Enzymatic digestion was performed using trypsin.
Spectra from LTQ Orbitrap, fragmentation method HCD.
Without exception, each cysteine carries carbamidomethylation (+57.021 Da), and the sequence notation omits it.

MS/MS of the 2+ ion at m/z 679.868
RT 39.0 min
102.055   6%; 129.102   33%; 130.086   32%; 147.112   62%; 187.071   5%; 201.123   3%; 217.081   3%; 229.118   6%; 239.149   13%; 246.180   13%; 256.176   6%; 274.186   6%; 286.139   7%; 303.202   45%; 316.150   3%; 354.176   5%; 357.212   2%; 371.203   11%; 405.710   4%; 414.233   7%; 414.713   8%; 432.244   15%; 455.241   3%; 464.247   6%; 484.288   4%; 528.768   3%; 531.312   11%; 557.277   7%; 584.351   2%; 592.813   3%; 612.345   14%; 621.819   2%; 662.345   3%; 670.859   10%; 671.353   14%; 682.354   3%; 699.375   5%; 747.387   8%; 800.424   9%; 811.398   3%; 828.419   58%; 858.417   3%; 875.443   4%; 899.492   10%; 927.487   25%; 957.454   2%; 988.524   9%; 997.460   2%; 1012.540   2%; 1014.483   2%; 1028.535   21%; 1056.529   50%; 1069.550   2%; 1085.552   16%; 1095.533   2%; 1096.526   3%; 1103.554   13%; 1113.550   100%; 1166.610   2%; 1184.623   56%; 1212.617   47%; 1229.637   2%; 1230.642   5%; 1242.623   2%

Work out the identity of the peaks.
  147.112 y1
  246.180 y2
  303.202 y3
  432.244 y4
  531.312 y5
  747.387 y7
  875.443 y8
  988.524 y9
  1103.554 y10
  256.176 b2
  371.203 b3
  484.288 b4
  612.345 b5
  699.375 b6
  828.419 b7
  414.713 b7^2
  927.487 b8
  464.247 b8^2
  1056.529 b9
  528.768 b9^2
  1113.550 b10
  557.277 b10^2
  1212.617 b11
  129.102 y1-H2O
  130.086 y1-NH3
  414.233 y4-H2O
  858.417 y8-NH3
  1085.552 y10-H2O
  1242.623 y11-NH3
  621.819 y11-NH3^2
  239.149 b2-NH3
  354.176 b3-NH3
  682.354 b6-NH3
  811.398 b7-NH3
  405.710 b7-H2O^2
  455.241 b8-H2O^2
  1095.533 b10-H2O
  1096.526 b10-NH3
  584.351 a5
  800.424 a7
  899.492 a8
  1028.535 a9
  1184.623 a11
  670.859 precursor-H2O^2
  671.353 precursor-NH3^2
  187.071 int(EG)
  201.123 int(N(+0.98)L-CO)
  217.081 int(SE)
  229.118 int(N(+0.98)L)
  286.139 int(VEG)
  316.150 int(SEV)
  102.055 immonium E

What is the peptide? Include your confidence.
VRN(+0.98)LQSEVEGVK
Probability correct: 99%
Next best: none found